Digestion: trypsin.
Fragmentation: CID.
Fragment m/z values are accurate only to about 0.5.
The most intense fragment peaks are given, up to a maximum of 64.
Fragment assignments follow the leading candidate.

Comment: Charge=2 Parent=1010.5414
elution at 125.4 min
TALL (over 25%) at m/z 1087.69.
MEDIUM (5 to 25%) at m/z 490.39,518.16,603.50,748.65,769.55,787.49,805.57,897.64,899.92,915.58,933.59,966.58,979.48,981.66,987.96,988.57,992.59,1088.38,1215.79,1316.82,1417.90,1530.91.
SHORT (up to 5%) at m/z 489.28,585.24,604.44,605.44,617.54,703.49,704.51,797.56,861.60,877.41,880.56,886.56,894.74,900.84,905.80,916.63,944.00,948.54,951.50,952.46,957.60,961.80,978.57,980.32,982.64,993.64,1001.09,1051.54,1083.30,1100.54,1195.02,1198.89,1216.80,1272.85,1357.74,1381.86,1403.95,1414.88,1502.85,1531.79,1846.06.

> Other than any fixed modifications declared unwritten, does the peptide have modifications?
The answer is no.

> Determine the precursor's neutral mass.
With 1.00728 as the proton mass, (m/z − 1.00728) × 2 = 2019.068 Da.

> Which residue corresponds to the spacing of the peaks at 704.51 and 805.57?
For a gap of 101.06, the match is threonine (T), with residue mass 101.05.

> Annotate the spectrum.
617.54: y(5)
748.65: y(6) +M
861.60: y(7) +L
1087.69: y(9) +PE
1215.79: y(10) +Q
1316.82: y(11) +T
1417.90: y(12) +T
1530.91: y(13) +I
886.56: y(15)^2 +QI
490.39: b(4)
603.50: b(5) +I
704.51: b(6) +T
805.57: b(7) +T
933.59: b(8) +Q
1272.85: b(11) +PEL
1403.95: b(12) +M
1502.85: b(13) +V
1846.06: b(16) +ETI
787.49: b(7)-H2O
915.58: b(8)-H2O
1216.80: y(10)+i
1531.79: y(13)+i

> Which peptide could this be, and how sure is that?
TFQIITTQPELMVETIR
Match confidence: confident, 99%

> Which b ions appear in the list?
b4, b5, b6, b7, b8, b11, b12, b13 and b16.

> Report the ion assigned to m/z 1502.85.
m/z 1502.85 represents b(13), namely the first 13 residues (TFQIITTQPELMV), charge 1+.

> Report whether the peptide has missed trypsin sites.
No missed sites.